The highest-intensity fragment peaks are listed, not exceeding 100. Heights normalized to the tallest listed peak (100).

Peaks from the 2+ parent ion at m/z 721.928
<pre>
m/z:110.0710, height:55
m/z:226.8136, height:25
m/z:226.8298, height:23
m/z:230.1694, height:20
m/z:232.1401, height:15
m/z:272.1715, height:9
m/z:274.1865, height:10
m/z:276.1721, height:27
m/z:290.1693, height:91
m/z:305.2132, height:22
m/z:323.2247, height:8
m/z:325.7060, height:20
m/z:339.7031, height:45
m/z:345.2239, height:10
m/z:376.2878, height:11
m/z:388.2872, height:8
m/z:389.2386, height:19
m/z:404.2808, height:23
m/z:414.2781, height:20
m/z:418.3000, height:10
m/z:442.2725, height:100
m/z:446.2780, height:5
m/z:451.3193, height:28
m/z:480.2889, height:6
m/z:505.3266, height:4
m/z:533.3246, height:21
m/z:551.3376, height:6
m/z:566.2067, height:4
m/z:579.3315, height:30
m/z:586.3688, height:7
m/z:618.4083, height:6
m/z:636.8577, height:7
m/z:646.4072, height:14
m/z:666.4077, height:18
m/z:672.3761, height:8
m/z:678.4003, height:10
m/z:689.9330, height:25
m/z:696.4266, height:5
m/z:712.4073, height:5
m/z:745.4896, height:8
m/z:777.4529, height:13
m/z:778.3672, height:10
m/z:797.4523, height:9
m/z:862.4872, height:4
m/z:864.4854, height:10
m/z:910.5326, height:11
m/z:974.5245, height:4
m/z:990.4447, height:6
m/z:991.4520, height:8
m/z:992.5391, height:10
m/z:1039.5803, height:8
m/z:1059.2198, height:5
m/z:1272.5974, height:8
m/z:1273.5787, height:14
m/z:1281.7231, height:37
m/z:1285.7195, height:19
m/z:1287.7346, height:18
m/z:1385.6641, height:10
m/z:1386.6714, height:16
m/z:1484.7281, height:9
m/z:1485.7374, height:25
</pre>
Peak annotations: cleaved tag 305.2132 | a1 376.2878 | b1 404.2808 | y1 451.3193 | a2 505.3266 | b2 533.3246 | a3 618.4083 | b3 646.4072 | y3 666.4077 | b4 777.4529 | y4 797.4523 | b5 864.4854 | y5 910.5326 | b6-H2O 974.5245 | b6 992.5391 | y6 1039.5803
Candidate: [TMTpro]-VELMSQK[TMTpro] [0.99]
PTMs: a TMTpro tag on the N-terminus and a TMTpro tag on K7; Calculated mass: 1441.8460 Da; Intensity explained: 20%; Backbone bonds with an ion: 6 of 6; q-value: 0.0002; Species: Bdellovibrio bacteriovorus; Measured neutral mass: 1441.841 Da

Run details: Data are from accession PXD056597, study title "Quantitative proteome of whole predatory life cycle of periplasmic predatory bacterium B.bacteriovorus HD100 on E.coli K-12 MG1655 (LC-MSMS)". Sample origin: Bdellovibrio bacteriovorus HD100. The sample: strain: HD100 and K-12 MG1655; material: cell pellet; genotype: wild type; medium: Ca/HEPES buffer. The enzyme used for digestion was trypsin. Which instrument? Orbitrap Fusion Lumos.